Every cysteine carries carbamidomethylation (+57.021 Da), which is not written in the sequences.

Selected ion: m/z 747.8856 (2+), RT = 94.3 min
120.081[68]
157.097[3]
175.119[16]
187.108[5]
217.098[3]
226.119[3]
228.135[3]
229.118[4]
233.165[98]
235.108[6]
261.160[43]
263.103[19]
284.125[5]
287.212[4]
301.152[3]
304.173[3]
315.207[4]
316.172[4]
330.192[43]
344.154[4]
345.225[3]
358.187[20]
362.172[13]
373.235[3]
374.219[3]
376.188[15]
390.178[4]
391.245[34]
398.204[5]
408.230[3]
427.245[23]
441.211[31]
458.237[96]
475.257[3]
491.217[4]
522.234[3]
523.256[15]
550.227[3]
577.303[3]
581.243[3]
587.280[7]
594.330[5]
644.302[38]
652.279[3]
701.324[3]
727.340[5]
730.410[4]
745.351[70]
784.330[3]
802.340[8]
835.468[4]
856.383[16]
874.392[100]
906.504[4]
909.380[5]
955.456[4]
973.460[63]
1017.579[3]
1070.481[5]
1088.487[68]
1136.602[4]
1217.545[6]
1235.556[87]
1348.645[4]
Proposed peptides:
1. GAVMTEAYVIDAVR - fairly high, 90%
Mods: none | Theoretical neutral mass: 1493.7548 Da | Source protein: Steroid 3-ketoacyl-CoA thiolase FadA6 (fadA6, I6XHJ3) | Protein positions: 19-32 | Observed mass: 1493.757 Da
Annotation:
mz,ion
175.12,y1
228.14,b3
345.23,y3
835.47,y7
906.50,y8
1136.60,y10
Further peaks fit a co-eluting peptide: FLFDVETGEPGER (2+), giving b2 261.16, b3 408.23, y4 458.24, b4 523.26, y5 587.28, y6 644.30, y7 745.35, y8 874.39, y9 973.46, y10 1088.49, y11 1235.56, y12 1348.65

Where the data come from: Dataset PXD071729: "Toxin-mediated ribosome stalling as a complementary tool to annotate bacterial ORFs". Taxon: Mycobacterium tuberculosis H37Rv. Digested with trypsin. MS used: Orbitrap Eclipse.